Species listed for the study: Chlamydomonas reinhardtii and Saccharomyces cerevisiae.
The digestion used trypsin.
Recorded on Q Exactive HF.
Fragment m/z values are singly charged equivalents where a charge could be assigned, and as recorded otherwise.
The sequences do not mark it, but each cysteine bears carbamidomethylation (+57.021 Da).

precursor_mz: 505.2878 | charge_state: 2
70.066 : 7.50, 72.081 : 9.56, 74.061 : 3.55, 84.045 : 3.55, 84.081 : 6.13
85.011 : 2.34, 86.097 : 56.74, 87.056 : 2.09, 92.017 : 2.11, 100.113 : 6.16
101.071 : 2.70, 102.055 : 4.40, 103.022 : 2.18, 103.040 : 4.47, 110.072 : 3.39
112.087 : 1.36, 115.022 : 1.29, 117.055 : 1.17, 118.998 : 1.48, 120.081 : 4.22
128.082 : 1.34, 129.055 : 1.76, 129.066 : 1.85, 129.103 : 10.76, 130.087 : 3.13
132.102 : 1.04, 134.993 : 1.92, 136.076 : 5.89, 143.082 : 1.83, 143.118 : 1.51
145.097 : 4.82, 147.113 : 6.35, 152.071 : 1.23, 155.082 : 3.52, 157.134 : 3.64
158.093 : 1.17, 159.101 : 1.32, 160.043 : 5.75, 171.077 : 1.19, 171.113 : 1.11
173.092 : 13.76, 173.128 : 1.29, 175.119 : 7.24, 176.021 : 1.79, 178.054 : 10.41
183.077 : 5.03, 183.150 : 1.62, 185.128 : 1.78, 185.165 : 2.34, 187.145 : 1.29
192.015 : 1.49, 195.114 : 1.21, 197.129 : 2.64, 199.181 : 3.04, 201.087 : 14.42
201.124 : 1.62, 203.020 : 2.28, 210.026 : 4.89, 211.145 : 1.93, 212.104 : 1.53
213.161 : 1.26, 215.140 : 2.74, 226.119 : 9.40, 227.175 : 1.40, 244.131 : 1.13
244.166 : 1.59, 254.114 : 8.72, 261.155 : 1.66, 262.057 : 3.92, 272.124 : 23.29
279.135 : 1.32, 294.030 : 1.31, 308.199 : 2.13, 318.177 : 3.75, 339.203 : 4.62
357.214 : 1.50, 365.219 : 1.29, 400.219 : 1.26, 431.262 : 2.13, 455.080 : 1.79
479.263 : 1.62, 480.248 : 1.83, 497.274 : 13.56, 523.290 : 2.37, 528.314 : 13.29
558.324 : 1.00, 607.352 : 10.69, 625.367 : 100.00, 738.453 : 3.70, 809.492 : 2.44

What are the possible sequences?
{"EAALPPLGNK": 0.99}

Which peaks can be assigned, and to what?
| m/z | ion |
|---|---|
| 70.066 | imm(P) |
| 84.045 | imm(E-H2O) |
| 84.081 | imm(K-NH3) |
| 86.097 | imm(L/I) |
| 87.056 | imm(N) |
| 102.055 | a1 |
| 129.103 | y1-H2O |
| 130.087 | y1-NH3 |
| 143.082 | int(AA) |
| 143.118 | int(LG-CO) |
| 147.113 | y1 |
| 157.134 | int(AL-CO) |
| 171.113 | int(LG) |
| 173.092 | a2 |
| 183.077 | b2-H2O |
| 183.150 | int(LP-CO) |
| 185.128 | int(AL) |
| 195.114 | int(PP) |
| 201.087 | b2 |
| 211.145 | int(LP) |
| 244.131 | a3 |
| 254.114 | b3-H2O |
| 261.155 | y2 |
| 272.124 | b3 |
| 308.199 | int(LPP) |
| 318.177 | y3 |
| 365.219 | int(PPLG) |
| 431.262 | y4 |
| 479.263 | int(PPLGN) |
| 528.314 | y5 |
| 625.367 | y6 |
| 738.453 | y7 |
| 809.492 | y8 |

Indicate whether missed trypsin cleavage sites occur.
None were missed.

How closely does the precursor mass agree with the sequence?
With a calculated m/z of 505.2875, the error comes to +0.6 ppm.

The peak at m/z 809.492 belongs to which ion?
It is y8 at m/z 809.492: the last 8 residues (ALPPLGNK), charge 1+.